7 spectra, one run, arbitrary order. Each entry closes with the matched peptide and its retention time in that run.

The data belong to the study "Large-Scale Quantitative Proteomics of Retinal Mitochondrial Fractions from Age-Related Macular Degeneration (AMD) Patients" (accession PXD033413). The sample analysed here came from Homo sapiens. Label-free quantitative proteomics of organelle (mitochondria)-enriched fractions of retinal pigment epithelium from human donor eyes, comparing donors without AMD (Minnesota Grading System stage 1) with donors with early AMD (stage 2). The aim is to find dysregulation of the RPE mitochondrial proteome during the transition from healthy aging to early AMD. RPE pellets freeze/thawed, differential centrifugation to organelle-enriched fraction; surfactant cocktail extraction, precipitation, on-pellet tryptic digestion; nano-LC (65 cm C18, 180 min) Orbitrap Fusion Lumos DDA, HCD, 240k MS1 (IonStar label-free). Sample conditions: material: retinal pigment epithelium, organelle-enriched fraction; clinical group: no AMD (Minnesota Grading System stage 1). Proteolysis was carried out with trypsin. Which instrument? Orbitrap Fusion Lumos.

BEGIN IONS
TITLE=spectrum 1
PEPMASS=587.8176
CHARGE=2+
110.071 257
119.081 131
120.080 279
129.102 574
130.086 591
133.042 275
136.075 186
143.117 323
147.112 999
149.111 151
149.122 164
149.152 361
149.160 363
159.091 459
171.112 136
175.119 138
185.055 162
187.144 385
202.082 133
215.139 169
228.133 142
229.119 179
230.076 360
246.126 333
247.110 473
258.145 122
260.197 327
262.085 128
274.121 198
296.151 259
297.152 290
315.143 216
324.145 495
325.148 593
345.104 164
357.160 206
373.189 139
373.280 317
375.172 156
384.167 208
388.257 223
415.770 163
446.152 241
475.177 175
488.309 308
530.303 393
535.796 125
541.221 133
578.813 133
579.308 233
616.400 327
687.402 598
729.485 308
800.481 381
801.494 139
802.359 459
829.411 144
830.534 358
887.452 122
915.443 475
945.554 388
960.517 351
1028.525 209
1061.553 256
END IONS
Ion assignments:
147.112 → y1
260.197 → y2
373.280 → y3
488.309 → y4
616.400 → y5
729.485 → y6
830.534 → y7
415.770 → y7^2
945.554 → y8
530.303 → y9^2
230.076 → b2
345.104 → b3
446.152 → b4
802.359 → b7
915.443 → b8
1028.525 → b9
129.102 → y1-H2O
130.086 → y1-NH3
541.221 → b5-H2O
202.082 → a2
578.813 → parent-H2O^2
579.308 → parent-NH3^2
Peptide: DNDTLKDLLK
Est. probability: 0.99
Probably co-isolated: LTC[+57.0215]LVAELQK, 2+, precursor 587.83. Ions: b2 215.139, b3 375.172, y3 388.257, y6 687.402, y7 800.481, y8 960.517
tR = 67.1 min

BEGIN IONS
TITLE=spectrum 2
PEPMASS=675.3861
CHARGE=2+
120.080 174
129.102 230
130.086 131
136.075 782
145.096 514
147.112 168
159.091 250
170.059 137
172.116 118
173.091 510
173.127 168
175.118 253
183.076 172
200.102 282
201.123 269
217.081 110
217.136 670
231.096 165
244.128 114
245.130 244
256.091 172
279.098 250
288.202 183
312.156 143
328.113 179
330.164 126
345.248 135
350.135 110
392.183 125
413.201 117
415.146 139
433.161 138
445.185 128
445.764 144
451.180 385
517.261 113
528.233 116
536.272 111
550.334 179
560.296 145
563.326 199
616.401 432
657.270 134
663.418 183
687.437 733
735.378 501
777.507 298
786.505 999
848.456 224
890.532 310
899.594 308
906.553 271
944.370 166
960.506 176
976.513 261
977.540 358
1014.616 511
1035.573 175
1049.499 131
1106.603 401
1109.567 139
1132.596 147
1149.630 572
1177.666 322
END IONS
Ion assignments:
147.112 → y1
345.248 → y3
616.401 → y6
687.437 → y7
786.505 → y8
899.594 → y9
1014.616 → y10
173.091 → b2
451.180 → b4
129.102 → y1-H2O
130.086 → y1-NH3
145.096 → a2
350.135 → AYD internal
392.183 → YDI internal
136.075 → imm(Y)
Peptide: TAYDIVAGTIVVK
Est. probability: 0.99
tR = 91.1 min

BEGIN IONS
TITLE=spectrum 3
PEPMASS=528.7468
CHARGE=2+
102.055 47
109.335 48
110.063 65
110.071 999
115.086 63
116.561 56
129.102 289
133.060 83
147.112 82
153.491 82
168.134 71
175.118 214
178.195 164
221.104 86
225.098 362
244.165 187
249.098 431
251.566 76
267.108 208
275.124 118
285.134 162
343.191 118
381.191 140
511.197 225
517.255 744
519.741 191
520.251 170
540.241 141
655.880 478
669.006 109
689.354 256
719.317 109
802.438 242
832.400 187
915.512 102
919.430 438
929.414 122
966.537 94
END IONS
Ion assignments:
175.118 → y1
517.255 → y4
719.317 → y6
832.400 → y7
919.430 → y8
225.098 → b2
540.241 → b5
519.741 → parent-H2O^2
110.071 → imm(H)
Peptide: HSLSDPNMR
Est. probability: 0.99
tR = 23.5 min

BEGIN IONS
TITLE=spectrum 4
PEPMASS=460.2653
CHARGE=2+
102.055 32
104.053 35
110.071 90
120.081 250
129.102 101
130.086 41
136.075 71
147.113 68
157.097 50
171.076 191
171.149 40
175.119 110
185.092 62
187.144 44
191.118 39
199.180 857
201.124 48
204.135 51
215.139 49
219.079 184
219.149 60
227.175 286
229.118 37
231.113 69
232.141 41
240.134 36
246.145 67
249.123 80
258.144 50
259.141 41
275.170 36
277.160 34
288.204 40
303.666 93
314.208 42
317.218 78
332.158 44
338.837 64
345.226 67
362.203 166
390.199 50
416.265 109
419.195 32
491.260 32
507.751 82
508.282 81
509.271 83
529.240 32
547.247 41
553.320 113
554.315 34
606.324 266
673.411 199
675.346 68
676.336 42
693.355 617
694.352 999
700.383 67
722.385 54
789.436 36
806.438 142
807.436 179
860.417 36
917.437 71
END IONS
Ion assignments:
147.113 → y1
275.170 → y2
362.203 → y3
509.271 → y4
606.324 → y5
303.666 → y5^2
693.355 → y6
806.438 → y7
227.175 → b2
314.208 → b3
129.102 → y1-H2O
130.086 → y1-NH3
258.144 → y2-NH3
491.260 → y4-H2O
675.346 → y6-H2O
199.180 → a2
157.097 → SP-CO internal
185.092 → SP internal
201.124 → LS internal
332.158 → SPF internal
419.195 → SPFS internal
120.081 → imm(F)
Peptide: ILSPFSQK
Est. probability: 0.99
tR = 52.7 min

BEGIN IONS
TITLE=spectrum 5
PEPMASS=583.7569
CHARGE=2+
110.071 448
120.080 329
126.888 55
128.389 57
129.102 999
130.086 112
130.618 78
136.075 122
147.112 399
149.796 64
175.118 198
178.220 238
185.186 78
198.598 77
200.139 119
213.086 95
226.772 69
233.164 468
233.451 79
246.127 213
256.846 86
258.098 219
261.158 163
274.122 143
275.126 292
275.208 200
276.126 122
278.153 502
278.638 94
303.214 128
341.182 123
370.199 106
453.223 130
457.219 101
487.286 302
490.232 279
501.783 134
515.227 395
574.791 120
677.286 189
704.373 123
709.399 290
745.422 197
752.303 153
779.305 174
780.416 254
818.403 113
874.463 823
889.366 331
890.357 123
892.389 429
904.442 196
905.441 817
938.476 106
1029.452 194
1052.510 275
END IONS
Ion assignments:
147.112 → y1
278.153 → y2
490.232 → y4
779.305 → y6
892.389 → y7
1029.452 → y8
515.227 → y8^2
275.126 → b2
677.286 → b5
889.366 → b7
129.102 → y1-H2O
130.086 → y1-NH3
370.199 → b3-H2O
110.071 → imm(H)
Peptide: HHLC[+57.0215]EPDMK
Est. probability: 0.99
tR = 23.4 min

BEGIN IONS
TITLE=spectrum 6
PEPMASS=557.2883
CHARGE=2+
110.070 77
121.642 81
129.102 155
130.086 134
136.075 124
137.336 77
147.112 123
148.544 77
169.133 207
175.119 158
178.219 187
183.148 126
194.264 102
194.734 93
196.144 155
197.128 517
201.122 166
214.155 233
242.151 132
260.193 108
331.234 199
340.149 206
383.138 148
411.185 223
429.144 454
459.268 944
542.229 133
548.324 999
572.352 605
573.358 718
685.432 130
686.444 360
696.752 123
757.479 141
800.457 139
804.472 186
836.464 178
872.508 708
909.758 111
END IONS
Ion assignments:
175.119 → y1
459.268 → y4
572.352 → y5
685.432 → y6
800.457 → y7
429.144 → b4
542.229 → b5
Peptide: [-17.0265]-QMADILGQVR
Est. probability: 0.99
tR = 114.4 min

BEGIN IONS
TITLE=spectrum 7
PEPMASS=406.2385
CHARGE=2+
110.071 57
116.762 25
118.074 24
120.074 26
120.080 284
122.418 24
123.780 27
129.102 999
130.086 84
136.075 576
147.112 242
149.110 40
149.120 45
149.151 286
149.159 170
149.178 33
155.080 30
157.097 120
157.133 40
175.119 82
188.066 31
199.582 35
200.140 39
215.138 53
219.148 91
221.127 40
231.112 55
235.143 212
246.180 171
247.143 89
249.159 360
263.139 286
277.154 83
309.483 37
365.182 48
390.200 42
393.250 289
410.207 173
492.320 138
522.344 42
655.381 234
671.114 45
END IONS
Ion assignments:
147.112 → y1
246.180 → y2
393.250 → y3
492.320 → y4
655.381 → y5
157.097 → b2
130.086 → y1-NH3
129.102 → a2
219.148 → VF-CO internal
235.143 → VY-CO internal
247.143 → VF internal
263.139 → VY internal
410.207 → YVF internal
120.080 → imm(F)
136.075 → imm(Y)
Peptide: GVYVFVK
Est. probability: 0.99
tR = 55.5 min